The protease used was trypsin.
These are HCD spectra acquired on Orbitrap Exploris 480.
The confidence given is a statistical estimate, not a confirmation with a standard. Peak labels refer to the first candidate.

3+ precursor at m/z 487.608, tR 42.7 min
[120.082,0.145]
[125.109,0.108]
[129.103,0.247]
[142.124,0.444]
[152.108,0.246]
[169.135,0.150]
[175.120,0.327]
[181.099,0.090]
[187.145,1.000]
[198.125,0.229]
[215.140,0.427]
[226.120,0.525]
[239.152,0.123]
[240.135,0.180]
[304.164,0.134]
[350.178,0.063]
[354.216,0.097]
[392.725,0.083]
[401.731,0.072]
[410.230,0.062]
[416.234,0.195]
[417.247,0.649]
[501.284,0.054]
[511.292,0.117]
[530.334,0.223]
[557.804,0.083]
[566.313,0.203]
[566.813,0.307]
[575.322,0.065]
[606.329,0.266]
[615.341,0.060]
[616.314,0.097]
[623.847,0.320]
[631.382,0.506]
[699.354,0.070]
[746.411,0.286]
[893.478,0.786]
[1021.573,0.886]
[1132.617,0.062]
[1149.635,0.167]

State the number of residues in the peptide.
Length: 12 residues.

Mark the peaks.
175.120	y1 +R
304.164	y2 +E
417.247	y3 +L
530.334	y4 +L
631.382	y5 +T
746.411	y6 +D
893.478	y7 +F
1021.573	y8 +K
511.292	y8²⁺
1149.635	y9 +Q
575.322	y9²⁺
623.847	y10²⁺ +P
416.234	y10³⁺
215.140	b2 +LT
1132.617	y9-NH3
566.313	y9-H2O²⁺
566.813	y9-NH3²⁺
187.145	a2
198.125	int. PQ-CO
226.120	int. PQ
354.216	int. PQK
501.284	int. PQKF
616.314	int. PQKFD
120.082	imm F

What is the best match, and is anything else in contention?
1) LTPQKFDTLLER (99%)